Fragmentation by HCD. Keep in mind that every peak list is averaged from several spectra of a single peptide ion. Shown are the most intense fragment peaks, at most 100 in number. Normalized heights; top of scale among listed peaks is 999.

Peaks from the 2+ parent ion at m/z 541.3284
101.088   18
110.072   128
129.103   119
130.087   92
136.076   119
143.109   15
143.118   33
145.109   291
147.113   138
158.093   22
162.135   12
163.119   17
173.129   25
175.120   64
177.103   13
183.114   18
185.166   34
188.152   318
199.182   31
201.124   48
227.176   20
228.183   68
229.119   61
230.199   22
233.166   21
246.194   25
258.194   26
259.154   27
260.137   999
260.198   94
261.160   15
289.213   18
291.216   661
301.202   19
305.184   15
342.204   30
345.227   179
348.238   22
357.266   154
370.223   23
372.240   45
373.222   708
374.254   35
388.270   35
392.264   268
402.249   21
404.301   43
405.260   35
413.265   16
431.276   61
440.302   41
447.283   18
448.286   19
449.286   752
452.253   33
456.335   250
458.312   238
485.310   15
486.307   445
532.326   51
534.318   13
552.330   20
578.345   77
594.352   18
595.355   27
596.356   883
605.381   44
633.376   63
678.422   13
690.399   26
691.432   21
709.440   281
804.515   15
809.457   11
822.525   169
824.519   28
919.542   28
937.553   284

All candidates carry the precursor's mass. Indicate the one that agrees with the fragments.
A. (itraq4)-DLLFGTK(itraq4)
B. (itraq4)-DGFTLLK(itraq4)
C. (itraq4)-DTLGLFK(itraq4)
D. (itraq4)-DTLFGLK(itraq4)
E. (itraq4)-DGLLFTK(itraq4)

Option: A; peptide: (itraq4)-DLLFGTK(itraq4). The number of matched b and y ions is 11 for A, 4 for B, 3 for C, 4 for D and 5 for E.

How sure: firm, 99%
Peak identities:
291.22	y1
392.26	y2
449.29	y3
596.36	y4
709.44	y5
822.53	y6
260.14	b1
373.22	b2
486.31	b3
633.38	b4
690.40	b5
374.25	y2-H2O
431.28	y3-H2O
578.35	y4-H2O
691.43	y5-H2O
804.52	y6-H2O
345.23	a2
458.31	a3
605.38	a4
532.33	precursor-H2O^2+
199.18	internal LL-CO
227.18	internal LL
233.17	internal LF-CO
261.16	internal LF
145.11	intact tag